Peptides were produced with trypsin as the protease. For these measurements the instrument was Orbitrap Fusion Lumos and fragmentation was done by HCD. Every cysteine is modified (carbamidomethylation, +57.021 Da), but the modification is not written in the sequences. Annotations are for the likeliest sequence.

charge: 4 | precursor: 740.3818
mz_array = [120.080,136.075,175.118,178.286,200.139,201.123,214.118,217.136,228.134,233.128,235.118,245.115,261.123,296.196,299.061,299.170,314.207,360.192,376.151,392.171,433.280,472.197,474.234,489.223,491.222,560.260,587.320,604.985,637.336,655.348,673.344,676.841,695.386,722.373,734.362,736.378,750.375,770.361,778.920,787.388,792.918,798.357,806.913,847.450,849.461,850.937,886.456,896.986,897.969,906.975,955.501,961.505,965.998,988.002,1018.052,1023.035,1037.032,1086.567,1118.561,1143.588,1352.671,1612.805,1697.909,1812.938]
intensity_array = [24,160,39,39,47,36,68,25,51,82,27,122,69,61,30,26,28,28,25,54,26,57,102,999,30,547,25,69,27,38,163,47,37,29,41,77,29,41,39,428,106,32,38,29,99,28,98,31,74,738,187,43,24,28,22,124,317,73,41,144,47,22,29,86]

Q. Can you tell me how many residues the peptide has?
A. It has 25 residues.

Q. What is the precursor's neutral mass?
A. By the relation M = (m/z − 1.00728) × 4, M is 2957.498 Da.

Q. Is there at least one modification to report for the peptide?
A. No, none.

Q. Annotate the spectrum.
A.
y4: 489.223
b15^2: 906.975
y5: 560.260
y7: 787.388
b17^2: 1037.032
b16^2: 955.501
y6: 673.344
immonium Y: 136.075
b19^2: 1143.588
y4^2: 245.115
b13^2: 792.918
int. PYVN: 474.234
b14^2: 849.461
y8: 886.456
b15: 1812.938
int. PY-28: 233.128
b12^2: 736.378
b15-18^2: 897.969
b18^2: 1086.567
b15^3: 604.985
int. PY: 261.123
int. VN: 214.118
b3-18: 296.196
y4-17: 472.197
y3: 392.171
int. NL: 228.134
int. NL-28: 200.139
y7-17: 770.361
y1: 175.118
b6: 695.386
b2: 201.123
b14: 1697.909
int. PYV: 360.192
b3: 314.207
b16^3: 637.336
int. PH: 235.118
int. NLA: 299.170
int. DPY: 376.151
int. PYVNL: 587.320
immonium F: 120.080

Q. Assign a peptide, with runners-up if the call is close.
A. LSLFPHPHIHEYLLDPYVNLAPGCR 0.99

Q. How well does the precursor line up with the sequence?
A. We calculate m/z 740.3825, so the error is -1.0 ppm.

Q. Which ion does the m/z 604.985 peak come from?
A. You are looking at b15^3 at m/z 604.985, which corresponds to the first 15 residues (LSLFPHPHIHEYLLD), charge 3+.

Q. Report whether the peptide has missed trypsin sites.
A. No missed sites.